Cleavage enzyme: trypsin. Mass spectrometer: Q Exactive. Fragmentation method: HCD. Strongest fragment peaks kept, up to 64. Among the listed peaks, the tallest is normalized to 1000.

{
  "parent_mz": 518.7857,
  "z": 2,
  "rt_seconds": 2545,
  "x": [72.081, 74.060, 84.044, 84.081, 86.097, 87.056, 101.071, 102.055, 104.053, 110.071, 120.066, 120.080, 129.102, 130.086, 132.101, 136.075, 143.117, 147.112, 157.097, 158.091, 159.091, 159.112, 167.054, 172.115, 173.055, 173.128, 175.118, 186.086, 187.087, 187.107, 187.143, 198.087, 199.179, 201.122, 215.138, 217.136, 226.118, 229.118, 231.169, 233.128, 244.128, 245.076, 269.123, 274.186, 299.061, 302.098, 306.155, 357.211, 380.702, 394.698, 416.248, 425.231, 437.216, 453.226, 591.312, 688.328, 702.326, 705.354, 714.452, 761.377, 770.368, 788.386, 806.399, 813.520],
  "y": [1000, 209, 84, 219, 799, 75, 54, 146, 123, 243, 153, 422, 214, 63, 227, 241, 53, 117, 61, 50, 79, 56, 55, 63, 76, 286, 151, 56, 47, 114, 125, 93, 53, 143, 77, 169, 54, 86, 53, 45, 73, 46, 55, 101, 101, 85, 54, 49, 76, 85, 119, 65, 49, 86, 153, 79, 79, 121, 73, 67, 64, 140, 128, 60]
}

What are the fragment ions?
* 72.08 = imm(V)
* 86.10 = imm(L/I)
* 136.08 = imm(Y)
* 132.10 = y1
* 84.08 = imm(K-NH3)
* 74.06 = imm(T)
* 591.31 = b5
* 788.39 = b7-H2O
* 806.40 = b7
* 705.35 = b6
* 394.70 = b7-H2O++
* 688.33 = b6-NH3
* 87.06 = imm(N)
* 244.13 = b2
* 226.12 = b2-H2O
* 231.17 = y2
* 357.21 = b3

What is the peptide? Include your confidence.
KDLYANTVL
Confidence: 99%
Alternative assignments: -

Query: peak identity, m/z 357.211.
The peak at m/z 357.211 is assigned to b3, which represents the first 3 residues (KDL), charge 1+.

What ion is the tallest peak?
The ion imm(V) accounts for m/z 72.081: the immonium ion of valine.

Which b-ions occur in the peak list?
b2, b3, b5, b6 and b7.

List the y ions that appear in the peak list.
y1 and y2.